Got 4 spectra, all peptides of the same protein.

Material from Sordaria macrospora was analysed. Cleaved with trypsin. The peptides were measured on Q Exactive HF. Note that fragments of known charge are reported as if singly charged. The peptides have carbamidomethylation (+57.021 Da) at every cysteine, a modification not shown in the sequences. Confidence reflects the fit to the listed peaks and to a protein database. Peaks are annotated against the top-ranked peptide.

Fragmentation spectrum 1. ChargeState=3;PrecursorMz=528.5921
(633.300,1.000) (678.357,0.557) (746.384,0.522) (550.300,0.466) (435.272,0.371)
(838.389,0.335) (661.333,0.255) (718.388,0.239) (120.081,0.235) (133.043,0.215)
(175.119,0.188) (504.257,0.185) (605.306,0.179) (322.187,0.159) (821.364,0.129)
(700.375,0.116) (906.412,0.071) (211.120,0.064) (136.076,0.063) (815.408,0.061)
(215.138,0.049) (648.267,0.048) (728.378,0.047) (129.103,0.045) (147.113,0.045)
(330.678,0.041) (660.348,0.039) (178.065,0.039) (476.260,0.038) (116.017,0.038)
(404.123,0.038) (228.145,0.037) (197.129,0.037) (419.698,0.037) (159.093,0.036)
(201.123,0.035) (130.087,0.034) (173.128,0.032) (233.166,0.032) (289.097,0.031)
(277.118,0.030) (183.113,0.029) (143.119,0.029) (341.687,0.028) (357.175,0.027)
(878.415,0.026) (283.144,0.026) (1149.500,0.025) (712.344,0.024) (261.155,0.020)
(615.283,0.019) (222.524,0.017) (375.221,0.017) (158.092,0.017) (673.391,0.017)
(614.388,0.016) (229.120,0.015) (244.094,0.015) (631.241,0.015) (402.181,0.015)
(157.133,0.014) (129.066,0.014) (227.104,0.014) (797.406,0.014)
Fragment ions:
* 175.119 = y1 +R
* 322.187 = y2 +F
* 435.272 = y3 +L
* 550.300 = y4 +D
* 678.357 = y5 +Q
* 838.389 = y6 +C
* 419.698 = y6^2
* 228.145 = b2 +AR
* 504.257 = b4 +FE
* 633.300 = b5 +E
* 746.384 = b6 +L
* 906.412 = b7 +C
* 1149.500 = b9 +QD
* 158.092 = y1-NH3
* 660.348 = y5-H2O
* 661.333 = y5-NH3
* 330.678 = y5-H2O^2
* 821.364 = y6-NH3
* 211.120 = b2-NH3
* 615.283 = b5-H2O
* 728.378 = b6-H2O
* 476.260 = a4
* 605.306 = a5
* 718.388 = a6
* 878.415 = a7
* 201.123 = int. DL-CO
* 229.120 = int. DL
* 244.094 = int. QD
* 277.118 = int. FE
* 289.097 = int. CQ
* 357.175 = int. QDL
* 402.181 = int. LCQ
* 404.123 = int. CQD
* 120.081 = imm. F
* 133.043 = imm. C(cam)
Putative peptide: ARFEELCQDLFR
Estimated probability: 0.99

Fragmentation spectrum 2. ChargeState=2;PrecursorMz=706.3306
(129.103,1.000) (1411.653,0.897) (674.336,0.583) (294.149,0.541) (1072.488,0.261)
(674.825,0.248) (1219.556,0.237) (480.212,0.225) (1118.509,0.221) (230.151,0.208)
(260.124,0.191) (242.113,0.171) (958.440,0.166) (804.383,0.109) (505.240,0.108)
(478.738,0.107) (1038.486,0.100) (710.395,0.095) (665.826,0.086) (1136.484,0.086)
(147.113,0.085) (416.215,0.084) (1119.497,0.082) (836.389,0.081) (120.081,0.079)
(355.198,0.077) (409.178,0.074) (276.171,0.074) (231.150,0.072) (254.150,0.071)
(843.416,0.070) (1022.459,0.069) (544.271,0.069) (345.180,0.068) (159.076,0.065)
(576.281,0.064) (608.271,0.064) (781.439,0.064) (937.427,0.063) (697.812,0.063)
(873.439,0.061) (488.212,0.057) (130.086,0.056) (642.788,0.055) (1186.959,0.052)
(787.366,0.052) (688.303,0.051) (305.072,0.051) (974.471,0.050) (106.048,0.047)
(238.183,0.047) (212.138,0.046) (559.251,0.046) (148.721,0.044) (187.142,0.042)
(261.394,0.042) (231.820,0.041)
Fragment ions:
* 147.113 = y1 +K
* 294.149 = y2 +M(+15.99)
* 409.178 = y3 +D
* 480.212 = y4 +A
* 608.271 = y5 +Q
* 836.389 = y7 +EV
* 1022.459 = y9 +DA
* 1136.484 = y10 +N
* 276.171 = b2 +KF
* 505.240 = b4 +ND
* 576.281 = b5 +A
* 804.383 = b7 +EV
* 1118.509 = b10 +QAD
* 129.103 = y1-H2O
* 130.086 = y1-NH3
* 230.151 = y2-CH4SO
* 416.215 = y4-CH4SO
* 544.271 = y5-CH4SO
* 843.416 = y8-CH4SO
* 1072.488 = y10-CH4SO
* 1219.556 = y11-CH4SO
* 488.212 = b4-NH3
* 559.251 = b5-NH3
* 688.303 = b6-NH3
* 787.366 = b7-NH3
* 674.336 = p-CH4SO^2
* 697.812 = p-NH3^2
* 1411.653 = p
* 120.081 = imm. F
Putative peptide: KFNDAEVQADM(+15.99)K
Estimated probability: 0.99

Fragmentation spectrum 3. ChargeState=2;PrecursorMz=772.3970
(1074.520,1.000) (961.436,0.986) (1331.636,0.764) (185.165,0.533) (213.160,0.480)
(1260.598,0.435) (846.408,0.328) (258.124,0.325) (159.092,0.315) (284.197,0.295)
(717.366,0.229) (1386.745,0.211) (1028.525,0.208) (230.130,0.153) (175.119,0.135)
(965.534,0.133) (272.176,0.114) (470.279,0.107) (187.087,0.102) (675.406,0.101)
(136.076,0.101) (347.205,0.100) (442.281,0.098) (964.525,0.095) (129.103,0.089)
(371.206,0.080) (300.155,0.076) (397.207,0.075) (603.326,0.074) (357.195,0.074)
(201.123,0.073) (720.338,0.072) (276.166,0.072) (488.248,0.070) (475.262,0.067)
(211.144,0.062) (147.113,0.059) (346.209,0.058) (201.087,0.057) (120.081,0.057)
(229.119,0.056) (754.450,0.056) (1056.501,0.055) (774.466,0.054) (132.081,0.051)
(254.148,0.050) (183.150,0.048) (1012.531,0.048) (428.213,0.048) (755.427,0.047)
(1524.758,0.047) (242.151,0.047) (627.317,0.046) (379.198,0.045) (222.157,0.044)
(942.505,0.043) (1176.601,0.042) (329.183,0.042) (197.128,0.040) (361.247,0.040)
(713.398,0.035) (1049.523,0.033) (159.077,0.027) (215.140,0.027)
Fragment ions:
* 175.119 = y1 +R
* 276.166 = y2 +T
* 347.205 = y3 +A
* 475.262 = y4 +Q
* 603.326 = y5 +Q
* 717.366 = y6 +N
* 846.408 = y7 +E
* 961.436 = y8 +D
* 1074.520 = y9 +L
* 1260.598 = y10 +W
* 1331.636 = y11 +A
* 213.160 = b2 +IV
* 284.197 = b3 +A
* 470.279 = b4 +W
* 1056.501 = y9-H2O
* 185.165 = a2
* 442.281 = a4
* 201.123 = int. LD-CO
* 229.119 = int. LD
* 230.130 = int. AW-CO
* 258.124 = int. AW
* 357.195 = int. VAW
* 371.206 = int. AWL
* 159.092 = imm. W
Putative peptide: IVAWLDENQQATR
Estimated probability: 0.99

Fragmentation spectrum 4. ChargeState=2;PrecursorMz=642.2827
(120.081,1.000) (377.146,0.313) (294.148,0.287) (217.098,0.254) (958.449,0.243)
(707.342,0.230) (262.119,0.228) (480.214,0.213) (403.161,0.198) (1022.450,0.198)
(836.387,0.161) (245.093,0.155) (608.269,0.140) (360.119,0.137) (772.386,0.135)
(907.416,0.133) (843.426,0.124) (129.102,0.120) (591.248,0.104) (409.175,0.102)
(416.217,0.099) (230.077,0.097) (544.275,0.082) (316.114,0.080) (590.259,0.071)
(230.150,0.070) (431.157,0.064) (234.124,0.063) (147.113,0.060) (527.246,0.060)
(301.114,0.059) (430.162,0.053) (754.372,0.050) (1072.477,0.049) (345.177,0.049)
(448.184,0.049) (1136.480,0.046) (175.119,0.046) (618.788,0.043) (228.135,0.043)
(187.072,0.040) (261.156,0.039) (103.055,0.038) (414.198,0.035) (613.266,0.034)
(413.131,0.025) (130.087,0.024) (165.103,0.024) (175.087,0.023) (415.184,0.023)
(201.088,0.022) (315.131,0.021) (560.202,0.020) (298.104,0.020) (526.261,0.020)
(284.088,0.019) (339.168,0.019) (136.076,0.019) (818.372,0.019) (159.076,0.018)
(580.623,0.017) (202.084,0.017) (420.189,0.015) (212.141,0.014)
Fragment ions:
* 147.113 = y1 +K
* 294.148 = y2 +M(+15.99)
* 409.175 = y3 +D
* 480.214 = y4 +A
* 608.269 = y5 +Q
* 707.342 = y6 +V
* 836.387 = y7 +E
* 907.416 = y8 +A
* 1022.450 = y9 +D
* 1136.480 = y10 +N
* 262.119 = b2 +FN
* 377.146 = b3 +D
* 448.184 = b4 +A
* 129.102 = y1-H2O
* 130.087 = y1-NH3
* 230.150 = y2-CH4SO
* 345.177 = y3-CH4SO
* 416.217 = y4-CH4SO
* 544.275 = y5-CH4SO
* 590.259 = y5-H2O
* 591.248 = y5-NH3
* 772.386 = y7-CH4SO
* 818.372 = y7-H2O
* 843.426 = y8-CH4SO
* 958.449 = y9-CH4SO
* 245.093 = b2-NH3
* 360.119 = b3-NH3
* 431.157 = b4-NH3
* 560.202 = b5-NH3
* 234.124 = a2
* 420.189 = a4
* 159.076 = int. DA-CO
* 187.072 = int. DA
* 201.088 = int. AE
* 202.084 = int. ND-CO
* 228.135 = int. VQ
* 230.077 = int. ND
* 298.104 = int. DAE-H2O
* 301.114 = int. NDA
* 315.131 = int. QAD
* 316.114 = int. DAE
* 414.198 = int. VQAD
* 415.184 = int. DAEV
* 120.081 = imm. F
Putative peptide: FNDAEVQADM(+15.99)K
Estimated probability: 0.99

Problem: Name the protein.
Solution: Heat shock protein 70 (SMACR_08900, A0A8S8ZGZ7).

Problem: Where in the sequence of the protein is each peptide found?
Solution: KFNDAEVQADMK (75-86), FNDAEVQADMK (76-86), ARFEELCQDLFR (298-309), IVAWLDENQQATR (576-588).

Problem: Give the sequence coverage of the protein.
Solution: They cover 37 of 647 residues (6%).